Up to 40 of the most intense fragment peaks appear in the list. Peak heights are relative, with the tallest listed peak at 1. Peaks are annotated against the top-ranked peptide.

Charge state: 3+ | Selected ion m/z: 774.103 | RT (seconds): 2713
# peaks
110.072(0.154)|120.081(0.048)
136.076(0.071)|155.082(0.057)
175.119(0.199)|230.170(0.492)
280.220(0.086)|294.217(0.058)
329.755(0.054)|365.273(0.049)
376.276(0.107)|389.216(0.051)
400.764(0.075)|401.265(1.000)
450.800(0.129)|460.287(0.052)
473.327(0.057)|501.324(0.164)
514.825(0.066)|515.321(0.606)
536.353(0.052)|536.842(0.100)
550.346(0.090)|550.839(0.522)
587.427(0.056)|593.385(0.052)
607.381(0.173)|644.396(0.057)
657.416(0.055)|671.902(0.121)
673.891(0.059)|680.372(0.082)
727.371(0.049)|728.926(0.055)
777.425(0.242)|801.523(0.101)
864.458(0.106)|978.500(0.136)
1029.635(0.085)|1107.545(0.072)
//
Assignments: 175.119 = y1, 680.372 = y6, 777.425 = y7, 389.216 = y7++, 864.458 = y8, 978.500 = y9, 1107.545 = y10, 587.427 = b1, 294.217 = b1++, 801.523 = b3, 401.265 = b3++, 450.800 = b4++, 1029.635 = b5, 515.321 = b5++, 550.839 = b6++, 607.381 = b7++, 671.902 = b8++, 728.926 = b9++, 155.082 = int. PG, 136.076 = immonium Y, 230.170 = intact tag
Call: [TMT6plex]-K[TMT6plex]VDVEALENSPGATYIR, high, 99%
PTMs: a TMT 6/10/11-plex tag on the N-terminus and a TMT 6/10/11-plex tag on K1; Intensity explained: 76%; Backbone bonds with an ion: 11 of 16; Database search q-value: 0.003; Protein match: Signal recognition particle subunit SRP72 (Srp72, F8VQC1); Residues: 515-531; Measured neutral mass: 2319.287 Da

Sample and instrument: The sample material stems from Mus musculus. Sample details: strain: C57BL/6 background; material: tibialis anterior muscle; health: mixed: healthy and Duchenne muscular dystrophy models; multiplexed genotypes: wild type, mdx, mdx52 (3 mice each); fraction: IEF fraction 66. The proteins underwent trypsin digestion. Acquisition details: instrument Q Exactive, fragmentation HCD.